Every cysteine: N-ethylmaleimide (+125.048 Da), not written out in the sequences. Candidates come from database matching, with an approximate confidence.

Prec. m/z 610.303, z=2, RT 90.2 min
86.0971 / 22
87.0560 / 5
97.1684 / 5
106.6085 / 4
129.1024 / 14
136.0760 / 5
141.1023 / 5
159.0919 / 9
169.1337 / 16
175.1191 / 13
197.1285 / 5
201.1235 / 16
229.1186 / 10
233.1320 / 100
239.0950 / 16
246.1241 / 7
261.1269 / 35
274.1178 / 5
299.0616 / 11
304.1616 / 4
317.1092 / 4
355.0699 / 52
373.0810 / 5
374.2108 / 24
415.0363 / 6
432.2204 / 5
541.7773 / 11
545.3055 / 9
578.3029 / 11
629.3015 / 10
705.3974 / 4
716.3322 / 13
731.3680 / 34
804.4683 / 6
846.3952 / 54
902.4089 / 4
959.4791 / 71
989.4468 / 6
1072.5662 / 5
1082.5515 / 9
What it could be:
1. M[Oxidation]ILDGEIQER (99%)
Modified residues: oxidation on M1
Chemical formula: C50H86N14O19S
Monoisotopic mass: 1218.5914 Da
Cleavages seen: 8 of 9
Matched peaks: 175.1191 -> y1 +R, 304.1616 -> y2 +E, 432.2204 -> y3 +Q, 545.3055 -> y4 +I, 731.3680 -> y6 +GE, 846.3952 -> y7 +D, 959.4791 -> y8 +L, 1072.5662 -> y9 +I, 261.1269 -> b2 +M[Oxidation]I, 374.2108 -> b3 +L, 197.1285 -> b2-64, 233.1320 -> a2, 578.3029 -> parent-64^2, 201.1235 -> int(LD-28), 229.1186 -> int(LD), 86.0971 -> L/I immonium

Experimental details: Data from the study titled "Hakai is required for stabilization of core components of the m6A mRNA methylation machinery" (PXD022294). The analysed material came from Drosophila melanogaster. enzyme=trypsin. Spectra from Q Exactive Plus, fragmentation method HCD.